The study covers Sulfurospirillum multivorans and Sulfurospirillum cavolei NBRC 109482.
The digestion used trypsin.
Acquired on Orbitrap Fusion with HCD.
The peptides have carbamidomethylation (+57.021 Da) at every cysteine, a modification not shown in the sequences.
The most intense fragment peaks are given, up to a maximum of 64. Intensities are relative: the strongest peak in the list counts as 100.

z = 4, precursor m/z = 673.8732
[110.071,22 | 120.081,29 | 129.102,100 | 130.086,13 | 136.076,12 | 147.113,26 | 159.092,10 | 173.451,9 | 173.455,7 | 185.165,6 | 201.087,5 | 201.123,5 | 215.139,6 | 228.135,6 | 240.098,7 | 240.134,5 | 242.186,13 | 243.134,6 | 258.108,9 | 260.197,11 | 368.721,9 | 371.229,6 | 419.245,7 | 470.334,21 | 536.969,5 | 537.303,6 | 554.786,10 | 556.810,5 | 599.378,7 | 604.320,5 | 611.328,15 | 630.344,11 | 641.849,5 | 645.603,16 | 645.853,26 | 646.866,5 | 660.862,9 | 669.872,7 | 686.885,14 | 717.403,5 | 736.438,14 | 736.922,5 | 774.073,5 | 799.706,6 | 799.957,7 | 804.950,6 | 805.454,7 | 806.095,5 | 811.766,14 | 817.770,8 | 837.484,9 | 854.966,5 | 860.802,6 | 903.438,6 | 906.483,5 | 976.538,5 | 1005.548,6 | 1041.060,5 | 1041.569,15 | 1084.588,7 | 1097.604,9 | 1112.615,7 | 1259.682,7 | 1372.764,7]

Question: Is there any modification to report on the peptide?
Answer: No modification to report.

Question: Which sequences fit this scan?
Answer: IKEQLETLEHVIFAGFTHEPIIK
Assignment confidence: 99%
Could also be: nothing close

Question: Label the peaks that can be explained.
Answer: 110.071 = immonium H | 120.081 = immonium F | 129.102 = y1-18 | 130.086 = y1-17 | 147.113 = y1 | 215.139 = internal-TL | 240.098 = internal-EQ-18 | 242.186 = b2 | 243.134 = internal-LE | 258.108 = internal-EQ | 260.197 = y2 | 368.721 = y6(2+) | 371.229 = b3 | 419.245 = y7(2+) | 470.334 = y4 | 536.969 = y14(3+) | 537.303 = y14(3+) iso1 | 556.810 = y10(2+) | 599.378 = y5 | 611.328 = b10(2+) | 630.344 = y11(2+) | 645.603 = y22(4+) | 645.853 = y22(4+) iso1 | 660.862 = b11(2+) | 686.885 = y12(2+) | 717.403 = b12(2+) | 736.438 = y6 | 774.073 = b20(3+) | 804.950 = y14(2+) | 805.454 = y14(2+) iso1 | 811.766 = b21(3+) | 817.770 = y21(3+) | 837.484 = y7 | 854.966 = b15(2+) | 976.538 = y17(2+) | 1041.060 = y18(2+) | 1041.569 = y9 | 1084.588 = b9 | 1097.604 = y19(2+) | 1112.615 = y10 | 1259.682 = y11 | 1372.764 = y12